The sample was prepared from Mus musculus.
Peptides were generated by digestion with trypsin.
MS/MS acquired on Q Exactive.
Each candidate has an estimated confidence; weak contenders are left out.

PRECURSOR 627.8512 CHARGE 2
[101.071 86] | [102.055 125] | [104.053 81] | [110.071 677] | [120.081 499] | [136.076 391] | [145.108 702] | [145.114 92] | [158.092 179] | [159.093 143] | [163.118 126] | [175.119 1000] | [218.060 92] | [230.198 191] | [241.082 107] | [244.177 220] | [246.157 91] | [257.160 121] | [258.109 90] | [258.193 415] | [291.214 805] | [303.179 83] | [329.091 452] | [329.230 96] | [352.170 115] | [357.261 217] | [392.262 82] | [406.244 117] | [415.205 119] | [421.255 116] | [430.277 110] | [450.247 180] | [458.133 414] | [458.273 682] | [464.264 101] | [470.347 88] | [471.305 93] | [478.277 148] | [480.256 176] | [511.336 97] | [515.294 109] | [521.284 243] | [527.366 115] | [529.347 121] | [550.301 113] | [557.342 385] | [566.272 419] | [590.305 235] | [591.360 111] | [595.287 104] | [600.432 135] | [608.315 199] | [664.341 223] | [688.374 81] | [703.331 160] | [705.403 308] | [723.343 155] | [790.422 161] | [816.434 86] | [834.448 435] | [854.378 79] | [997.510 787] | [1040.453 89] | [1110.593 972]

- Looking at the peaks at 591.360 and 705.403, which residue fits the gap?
  They sit 114.043 apart, and that matches asparagine (N) (residue mass 114.043).

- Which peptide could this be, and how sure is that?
  (itraq4)-LYENLGFVR (99%)

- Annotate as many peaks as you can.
  imm(E) 102.055
imm(F) 120.081
imm(Y) 136.076
cleaved tag 145.108
y1-NH3 158.092
y1 175.119
a1 230.198
y2-NH3 257.160
b1 258.193
b2 421.255
y4 478.277
b3 550.301
y5 591.360
b4 664.341
y6-NH3 688.374
y6 705.403
b6-H2O 816.434
b6 834.448
y8 997.510